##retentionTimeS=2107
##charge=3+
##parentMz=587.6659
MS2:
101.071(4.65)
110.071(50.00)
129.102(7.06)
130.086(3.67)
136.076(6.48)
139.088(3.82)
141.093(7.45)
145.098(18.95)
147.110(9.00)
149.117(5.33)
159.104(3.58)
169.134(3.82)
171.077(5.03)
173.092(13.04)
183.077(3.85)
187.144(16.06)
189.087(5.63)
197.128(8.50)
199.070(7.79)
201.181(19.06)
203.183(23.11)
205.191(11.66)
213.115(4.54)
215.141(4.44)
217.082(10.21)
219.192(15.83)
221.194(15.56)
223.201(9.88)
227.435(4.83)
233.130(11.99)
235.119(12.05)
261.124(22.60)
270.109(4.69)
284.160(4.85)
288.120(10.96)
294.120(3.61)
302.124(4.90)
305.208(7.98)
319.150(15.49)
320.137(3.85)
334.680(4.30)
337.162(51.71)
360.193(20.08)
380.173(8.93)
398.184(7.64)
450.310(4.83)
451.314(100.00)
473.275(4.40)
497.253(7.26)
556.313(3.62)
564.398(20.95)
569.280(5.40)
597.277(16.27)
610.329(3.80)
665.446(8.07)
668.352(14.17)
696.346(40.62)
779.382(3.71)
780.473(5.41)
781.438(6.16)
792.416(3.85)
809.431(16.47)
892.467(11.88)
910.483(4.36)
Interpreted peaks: y1 +K(itraq8) = 451.314, y2 +L = 564.398, y3 +T = 665.446, y4 +D = 780.473, y11^2 = 781.438, b3 +AQH = 337.162, b5 +PY = 597.277, b6 +V = 696.346, b7 +L = 809.431, b8 +T = 910.483, b2-NH3 = 183.077, b3-H2O = 319.150, b3-NH3 = 320.137, b7-NH3 = 792.416, b8-H2O = 892.467, a5 = 569.280, a6 = 668.352, internal TA-CO = 145.098, internal TA = 173.092, internal DT-CO = 189.087, internal DT-H2O = 199.070, internal DT = 217.082, internal PY-CO = 233.130, internal HP = 235.119, internal PY = 261.124, internal TAD-H2O = 270.109, internal TAD = 288.120, internal PYV = 360.193, internal HPY = 398.184, internal PYVL = 473.275, Q immonium = 101.071, H immonium = 110.071, Y immonium = 136.076
Best candidate: AQHPYVLTADTLK(itraq8) (99%)
Mods: an iTRAQ 8-plex tag on K13
Formula: C73[13C]7H129N20[15N]O23
Calculated monoisotopic mass: 1759.9775 Da
Precursor mass error: -0.9 ppm
Matched intensity: 69%
Bond coverage: 10 of 12
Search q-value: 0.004
Observed mass: 1759.976 Da

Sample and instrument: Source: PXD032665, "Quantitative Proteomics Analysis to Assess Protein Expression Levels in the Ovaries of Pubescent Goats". Origin (species): Capra hircus. Conditions of this sample: strain: Anhui white goat; material: ovary; itraq mix: prepubertal and pubertal ovaries. Enzymatic digestion was performed using trypsin. Spectra from Q Exactive HF.